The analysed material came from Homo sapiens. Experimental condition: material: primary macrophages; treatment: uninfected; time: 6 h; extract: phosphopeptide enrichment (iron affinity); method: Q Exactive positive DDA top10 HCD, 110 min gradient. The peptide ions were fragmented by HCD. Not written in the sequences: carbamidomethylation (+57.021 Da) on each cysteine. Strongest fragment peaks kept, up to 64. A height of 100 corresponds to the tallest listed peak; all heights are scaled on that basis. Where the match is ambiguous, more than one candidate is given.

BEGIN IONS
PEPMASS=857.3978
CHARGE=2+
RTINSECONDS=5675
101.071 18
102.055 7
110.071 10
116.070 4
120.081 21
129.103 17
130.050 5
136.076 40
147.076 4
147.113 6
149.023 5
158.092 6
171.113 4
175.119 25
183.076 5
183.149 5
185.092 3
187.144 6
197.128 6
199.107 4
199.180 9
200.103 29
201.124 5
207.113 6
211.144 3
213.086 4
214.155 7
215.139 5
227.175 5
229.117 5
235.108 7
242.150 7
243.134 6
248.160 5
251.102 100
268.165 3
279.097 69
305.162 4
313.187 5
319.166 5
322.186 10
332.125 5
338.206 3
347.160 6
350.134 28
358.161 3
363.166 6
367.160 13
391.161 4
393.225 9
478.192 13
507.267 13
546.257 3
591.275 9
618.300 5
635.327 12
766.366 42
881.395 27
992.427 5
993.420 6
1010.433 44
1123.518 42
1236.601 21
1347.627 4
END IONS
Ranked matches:
1. DYAQLLEDMQNAFR [99%]
Modified residues: none | Elemental formula: C74H112N20O25S | Monoisotopic mass: 1712.7828 Da | Mass error: -1.0 ppm | Cleavages seen: 12 of 13 | From protein: V-type proton ATPase catalytic subunit A (ATP6V1A, P38606) | Taxon: Homo sapiens | Measured neutral mass: 1712.781 Da | Residues whose order the peaks leave open: D1-Y2
Peaks accounted for: 101.071 [imm(Q)] | 102.055 [imm(E)] | 120.081 [imm(F)] | 136.076 [imm(Y)] | 158.092 [y1-NH3] | 175.119 [y1] | 199.180 [internal LL-CO] | 200.103 [internal AQ] | 207.113 [internal YA-CO] | 214.155 [internal QL-CO] | 215.139 [internal LE-CO] | 227.175 [internal LL] | 235.108 [internal YA] | 242.150 [internal QL] | 243.134 [internal LE] | 251.102 [a2] | 279.097 [b2] | 305.162 [y2-NH3] | 313.187 [internal AQL] | 322.186 [y2] | 332.125 [b3-H2O] | 350.134 [b3] | 358.161 [internal LED] | 363.166 [internal YAQ] | 393.225 [y3] | 478.192 [b4] | 507.267 [y4] | 591.275 [b5] | 618.300 [y5-NH3] | 635.327 [y5] | 766.366 [y6] | 881.395 [y7] | 992.427 [y8-H2O] | 1010.433 [y8] | 1123.518 [y9] | 1236.601 [y10] | 1347.627 [y11-NH3]